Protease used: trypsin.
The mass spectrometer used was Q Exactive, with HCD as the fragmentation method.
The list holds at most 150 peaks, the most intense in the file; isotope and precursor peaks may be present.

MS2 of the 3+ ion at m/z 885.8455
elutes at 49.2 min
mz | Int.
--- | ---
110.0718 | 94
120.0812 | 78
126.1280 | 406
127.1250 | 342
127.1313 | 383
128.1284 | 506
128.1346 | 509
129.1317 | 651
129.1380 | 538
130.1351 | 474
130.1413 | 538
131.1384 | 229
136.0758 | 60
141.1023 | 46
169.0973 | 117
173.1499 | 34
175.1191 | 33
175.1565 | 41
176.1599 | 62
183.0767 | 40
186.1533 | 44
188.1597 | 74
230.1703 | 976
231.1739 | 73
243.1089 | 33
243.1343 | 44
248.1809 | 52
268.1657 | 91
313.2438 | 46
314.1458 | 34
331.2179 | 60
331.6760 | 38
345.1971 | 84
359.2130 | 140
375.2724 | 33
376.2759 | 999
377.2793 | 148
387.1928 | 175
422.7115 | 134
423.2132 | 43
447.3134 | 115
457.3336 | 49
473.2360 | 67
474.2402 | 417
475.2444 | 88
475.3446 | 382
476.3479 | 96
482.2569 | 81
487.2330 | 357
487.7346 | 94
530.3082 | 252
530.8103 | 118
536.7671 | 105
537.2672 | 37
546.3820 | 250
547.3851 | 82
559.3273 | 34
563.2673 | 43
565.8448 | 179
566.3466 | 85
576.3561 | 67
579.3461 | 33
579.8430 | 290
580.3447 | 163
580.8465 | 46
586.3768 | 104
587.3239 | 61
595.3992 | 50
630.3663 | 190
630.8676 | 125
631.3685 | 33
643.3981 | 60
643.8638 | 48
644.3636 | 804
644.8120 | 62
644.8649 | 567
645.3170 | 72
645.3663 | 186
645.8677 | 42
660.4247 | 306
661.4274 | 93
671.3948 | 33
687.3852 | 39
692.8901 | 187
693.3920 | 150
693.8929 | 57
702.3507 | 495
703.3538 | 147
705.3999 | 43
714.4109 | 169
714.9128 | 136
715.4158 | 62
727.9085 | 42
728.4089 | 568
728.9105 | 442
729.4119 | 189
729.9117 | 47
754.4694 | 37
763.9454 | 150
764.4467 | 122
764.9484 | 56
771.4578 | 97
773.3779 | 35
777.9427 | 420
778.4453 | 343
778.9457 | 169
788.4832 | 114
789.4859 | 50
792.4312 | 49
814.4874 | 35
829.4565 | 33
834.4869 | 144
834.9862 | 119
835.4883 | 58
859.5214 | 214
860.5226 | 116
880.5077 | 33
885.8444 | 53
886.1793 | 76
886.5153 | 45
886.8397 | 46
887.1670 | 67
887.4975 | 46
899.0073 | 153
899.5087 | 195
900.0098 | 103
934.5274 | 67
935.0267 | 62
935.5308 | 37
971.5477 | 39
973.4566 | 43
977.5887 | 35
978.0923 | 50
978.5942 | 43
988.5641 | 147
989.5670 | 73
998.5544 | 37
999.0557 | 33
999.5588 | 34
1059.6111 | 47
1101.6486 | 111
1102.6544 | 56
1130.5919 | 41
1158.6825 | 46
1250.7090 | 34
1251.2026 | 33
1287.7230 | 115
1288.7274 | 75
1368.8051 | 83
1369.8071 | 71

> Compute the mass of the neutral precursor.
Computed: 2654.515 Da. Method: (m/z − 1.00728) × 3.

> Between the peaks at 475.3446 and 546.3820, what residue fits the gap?
The interval measures 71.0374 and matches alanine (A), residue mass 71.0371.

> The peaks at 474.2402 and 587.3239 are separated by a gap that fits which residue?
The separation is 113.0837, consistent with leucine or isoleucine (L/I) at residue mass 113.0841.

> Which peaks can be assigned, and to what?
376.2759 y(1) +K[+229.1629], 475.3446 y(2) +V, 546.3820 y(3) +A, 660.4247 y(4) +N, 788.4832 y(5) +Q, 859.5214 y(6) +A, 988.5641 y(7) +E, 1101.6486 y(8) +I, 1368.8051 y(11) +PAV, 977.5887 y(14)^2+ +K[+229.1629]VE, 359.2130 b(1) +[+229.1629]-E, 474.2402 b(2) +D, 587.3239 b(3) +L, 702.3507 b(4) +D, 1059.6111 b(5) +K[+229.1629], 530.3082 b(5)^2+, 1158.6825 b(6) +V, 579.8430 b(6)^2+, 1287.7230 b(7) +E, 644.3636 b(7)^2+, 692.8901 b(8)^2+ +P, 728.4089 b(9)^2+ +A, 777.9427 b(10)^2+ +V, 834.4869 b(11)^2+ +I, 899.0073 b(12)^2+ +E, 934.5274 b(13)^2+ +A, 998.5544 b(14)^2+ +Q, 457.3336 y(2)-H2O, 643.3981 y(4)-NH3, 771.4578 y(5)-NH3, 331.2179 a(1), 559.3273 a(3), 885.8444 prec^3+, 141.1023 int PA-CO, 169.0973 int PA, 243.1089 int QN, 243.1343 int IE, 268.1657 int PAV, 314.1458 int AQN, 586.3768 int LDK[+229.1629], 230.1703 intact tag, 126.1280 reporter ion, 127.1250 reporter ion, 127.1313 reporter ion, 128.1284 reporter ion, 128.1346 reporter ion, 129.1317 reporter ion, 129.1380 reporter ion, 130.1351 reporter ion, 130.1413 reporter ion, 131.1384 reporter ion, 231.1739 intact tag isotope, 377.2793 y(1) isotope, 475.2444 b(2) isotope, 476.3479 y(2) isotope, 530.8103 b(5)^2+ isotope, 547.3851 y(3) isotope, 580.3447 b(6)^2+ isotope, 580.8465 b(6)^2+ 2nd isotope, 644.8649 b(7)^2+ isotope, 645.3663 b(7)^2+ 2nd isotope, 645.8677 b(7)^2+ 3rd isotope, 661.4274 y(4) isotope, 693.3920 b(8)^2+ isotope, 693.8929 b(8)^2+ 2nd isotope, 703.3538 b(4) isotope, 728.9105 b(9)^2+ isotope, 729.4119 b(9)^2+ 2nd isotope, 729.9117 b(9)^2+ 3rd isotope, 778.4453 b(10)^2+ isotope, 778.9457 b(10)^2+ 2nd isotope, 789.4859 y(5) isotope, 834.9862 b(11)^2+ isotope, 835.4883 b(11)^2+ 2nd isotope, 860.5226 y(6) isotope, 886.1793 prec^3+ isotope, 886.5153 prec^3+ 2nd isotope, 899.5087 b(12)^2+ isotope, 900.0098 b(12)^2+ 2nd isotope, 935.0267 b(13)^2+ isotope, 935.5308 b(13)^2+ 2nd isotope, 978.0923 y(14)^2+ isotope, 978.5942 y(14)^2+ 2nd isotope, 989.5670 y(7) isotope, 999.0557 b(14)^2+ isotope, 999.5588 b(14)^2+ 2nd isotope, 1102.6544 y(8) isotope, 1288.7274 b(7) isotope, 1369.8071 y(11) isotope

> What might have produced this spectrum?
1. [+229.1629]-EDLDK[+229.1629]VEPAVIEAQNAVK[+229.1629], 99%

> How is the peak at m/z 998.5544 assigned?
You are looking at b(14)^2+ at m/z 998.5544, which corresponds to the first 14 residues (EDLDKVEPAVIEAQ), charge 2+.

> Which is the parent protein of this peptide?
Cytoplasmic dynein 1 heavy chain 1 (Dync1h1, Q9JHU4), residues 3278 to 3295.

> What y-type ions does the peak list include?
y1, y2, y3, y4, y5, y6, y7, y8, y11 and y14.

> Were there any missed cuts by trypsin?
1 skipped, after K5.